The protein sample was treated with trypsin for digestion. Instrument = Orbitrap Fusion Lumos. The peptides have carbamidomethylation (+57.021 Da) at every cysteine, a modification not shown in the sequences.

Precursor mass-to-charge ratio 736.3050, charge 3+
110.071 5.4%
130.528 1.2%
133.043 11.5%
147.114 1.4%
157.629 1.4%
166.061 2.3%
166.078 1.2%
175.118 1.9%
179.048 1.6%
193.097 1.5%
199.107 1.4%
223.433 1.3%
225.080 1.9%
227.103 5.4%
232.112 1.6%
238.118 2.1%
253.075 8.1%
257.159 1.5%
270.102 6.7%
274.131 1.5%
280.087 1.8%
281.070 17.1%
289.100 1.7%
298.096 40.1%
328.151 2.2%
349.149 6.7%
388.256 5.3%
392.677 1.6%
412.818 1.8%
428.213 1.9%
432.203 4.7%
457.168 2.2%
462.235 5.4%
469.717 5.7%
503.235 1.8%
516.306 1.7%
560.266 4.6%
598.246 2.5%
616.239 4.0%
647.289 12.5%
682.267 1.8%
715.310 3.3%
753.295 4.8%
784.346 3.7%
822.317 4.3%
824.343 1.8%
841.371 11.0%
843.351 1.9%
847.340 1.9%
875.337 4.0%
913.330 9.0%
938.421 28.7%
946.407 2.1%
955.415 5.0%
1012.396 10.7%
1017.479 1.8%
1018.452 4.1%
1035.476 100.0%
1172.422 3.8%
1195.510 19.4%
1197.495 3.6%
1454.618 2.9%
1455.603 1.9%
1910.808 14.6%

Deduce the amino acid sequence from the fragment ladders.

For precursor m/z 736.3050 and charge 3+: neutral mass 2205.893 Da.

The y ladder begins at 19.018 (water plus a proton) and is read from the C-terminus:
y1 175.118: +156.100 = R
y3 432.203: +257.085 = a mass that would fit C(+57.02) + P, or E + Q
y4 503.235: +71.032 = A
y5 560.266: +57.031 = G
y6 647.289: +87.023 = S
y7 784.346: +137.057 = H
y8 841.371: +57.025 = G
y9 938.421: +97.050 = P
y10 1035.476: +97.055 = P
y11 1195.510: +160.034 = C(+57.02)
y13 1454.618: +259.108 = a mass that would fit C(+57.02) + V, or M + Q
Between the last y ion and the whole peptide (MH+): 752.28 = unidentified residues

b ions, from the N-terminus, starting at a proton (1.007):
b2 298.096: +297.089 = a mass that would fit C(+57.02) + H
b ion 682.267: +384.171 = unidentified residues
b ion 753.295: +71.028 = A
b ion 913.330: +160.035 = C(+57.02)
b ion 1012.396: +99.066 = V
b ion 1172.422: +160.026 = C(+57.02)

These singly charged ions give only part of the sequence: {297.089}{384.171}ACVCPPGHSGA{257.085}R.

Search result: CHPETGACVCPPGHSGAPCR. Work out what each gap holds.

The gap of 297.089 is C[+57.0215]H, calculated 297.090.
The gap of 384.171 is PETG, calculated 384.164.
The gap of 257.085 is PC[+57.0215], calculated 257.083.
The peptide's calculated mass is 2205.892 Da.

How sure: confident
Assignments:
- 175.118: y1
- 432.203: y3
- 503.235: y4
- 560.266: y5
- 647.289: y6
- 784.346: y7
- 392.677: y7 2+
- 841.371: y8
- 938.421: y9
- 469.717: y9 2+
- 1035.476: y10
- 1195.510: y11
- 1454.618: y13
- 955.415: y18 2+
- 298.096: b2
- 682.267: b6
- 753.295: b7
- 913.330: b8
- 457.168: b8 2+
- 1012.396: b9
- 1172.422: b10
- 824.343: b15 2+
- 1017.479: y10-H2O
- 1018.452: y10-NH3
- 946.407: y18-H2O 2+
- 280.087: b2-H2O
- 133.043: a1
- 270.102: a2
- 199.107: internal-PE-CO
- 227.103: internal-PE
- 328.151: internal-PET
- 616.239: internal-PETGAC
- 110.071: immonium H